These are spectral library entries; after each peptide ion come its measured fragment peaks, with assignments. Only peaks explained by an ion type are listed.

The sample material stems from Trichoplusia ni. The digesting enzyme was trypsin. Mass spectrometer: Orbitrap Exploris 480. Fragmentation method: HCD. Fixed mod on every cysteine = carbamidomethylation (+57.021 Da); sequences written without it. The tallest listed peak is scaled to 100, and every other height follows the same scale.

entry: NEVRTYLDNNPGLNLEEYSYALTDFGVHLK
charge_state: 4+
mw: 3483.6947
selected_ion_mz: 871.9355
mz: [120.08,129.10,136.08,147.11,244.09,373.19,382.21,397.26,553.35,678.82,700.41,763.38,815.45,916.49,991.48,1029.57,1100.61,1105.53,1133.57,1134.07,1191.57,1202.54,1219.57,1263.67,1350.70]
RelativeIntensity: [18,24,100,22,15,19,15,23,14,13,23,21,26,66,32,47,39,31,24,47,14,23,52,20,20]
ann: ["imm(F)","y(1)-H2O","imm(Y)","y(1)","b(2)","b(6)-H2O++","NPGL internal","y(3)","y(5)","b(12)-NH3++","y(6)","b(6)","y(7)","y(8)","b(8)","y(9)","y(10)","b(9)","y(20)++","y(20)++ isotope","a(10)","b(10)-NH3","b(10)","y(11)","y(12)"]
Confidence: 0.90

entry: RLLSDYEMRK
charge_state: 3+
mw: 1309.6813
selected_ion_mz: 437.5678
mz: [129.10,130.09,136.08,147.11,199.18,217.63,227.18,242.20,270.19,273.15,303.21,355.28,363.68,383.28,417.19,434.25,452.30,470.31,545.29,563.30,567.33,568.31,585.34,726.36,748.40,841.39,928.42]
RelativeIntensity: [26,17,100,13,38,3,13,4,15,4,5,3,14,17,7,40,10,13,11,44,6,9,86,14,7,3,5]
ann: ["y(1)-H2O","y(1)-NH3","imm(Y)","y(1)","LL-CO internal","y(3)++","LL internal","a(2)","b(2)","y(4)-H2O++","y(2)","a(3)","y(5)++","b(3)","EMR internal","y(3)","b(4)-H2O","b(4)","y(4)-H2O","y(4)","b(5)-H2O","b(5)-NH3","b(5)","y(5)","b(6)","y(6)","y(7)"]
Confidence: 0.99

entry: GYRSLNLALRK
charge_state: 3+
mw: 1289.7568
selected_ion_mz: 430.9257
mz: [129.10,136.08,147.11,157.13,173.13,185.13,193.10,200.14,201.12,244.17,300.71,303.21,337.67,377.19,399.27,416.30,425.25,464.22,470.31,471.27,487.33,535.84,549.31,577.31,600.42,663.36,674.33,691.35,714.46,776.44,804.44]
RelativeIntensity: [7,13,7,10,6,5,16,5,5,8,10,8,8,8,5,61,9,13,7,5,100,7,15,29,34,9,8,89,12,12,11]
ann: ["y(1)-H2O","imm(Y)","y(1)","LA-CO internal","SL-CO internal","LA internal","a(2)","y(3)-NH3++","SL internal","y(4)++","y(5)++","y(2)","b(6)-NH3++","b(3)","y(3)-NH3","y(3)","precursor-NH3+++","b(4)","y(4)-NH3","RSLN internal","y(4)","y(9)++","a(5)","b(5)","y(5)","a(6)","b(6)-NH3","b(6)","y(6)","a(7)","b(7)"]
Confidence: 0.99